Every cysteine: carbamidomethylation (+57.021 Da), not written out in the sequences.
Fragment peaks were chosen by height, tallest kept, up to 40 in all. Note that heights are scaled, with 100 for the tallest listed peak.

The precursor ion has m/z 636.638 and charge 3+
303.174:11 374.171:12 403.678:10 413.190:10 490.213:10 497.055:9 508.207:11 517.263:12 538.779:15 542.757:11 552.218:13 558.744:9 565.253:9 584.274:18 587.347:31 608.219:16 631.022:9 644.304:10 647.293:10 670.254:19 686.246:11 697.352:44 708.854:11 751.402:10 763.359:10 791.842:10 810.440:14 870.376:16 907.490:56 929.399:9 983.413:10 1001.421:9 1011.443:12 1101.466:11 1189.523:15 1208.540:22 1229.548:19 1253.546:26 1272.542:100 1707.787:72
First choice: VTPHCTSSMPILHGENK
Match confidence: strong, 90%
Could also be: -
Modifications: only the fixed ones
Molecular formula: C80H130N24O26S2
Calculated mass: 1906.9030 Da
Matched intensity: 35%
Bond coverage: 6 of 16
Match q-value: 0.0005
Order not shown by the fragments: V1-T2, P3-S8, H13-K17
Ions assigned: {"y5": 584.274, "int. PHCTSS": 670.254, "y6": 697.352, "y7": 810.440, "b8": 870.376, "y8": 907.490, "b9-H2O": 983.413, "b9": 1001.421, "y15": 1707.787}

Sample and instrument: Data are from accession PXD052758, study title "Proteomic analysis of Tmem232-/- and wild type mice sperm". Species of origin: Mus musculus. Sample conditions: material: sperm from caudal epididymis; time: 8 weeks old; multiplexed genotypes: Tmem232 knockout and wild type. The proteins had been digested by trypsin. The measurements were made on timsTOF Pro. The peak lists were processed by MaxQuant, which moves fragments of known charge to their 1+ m/z.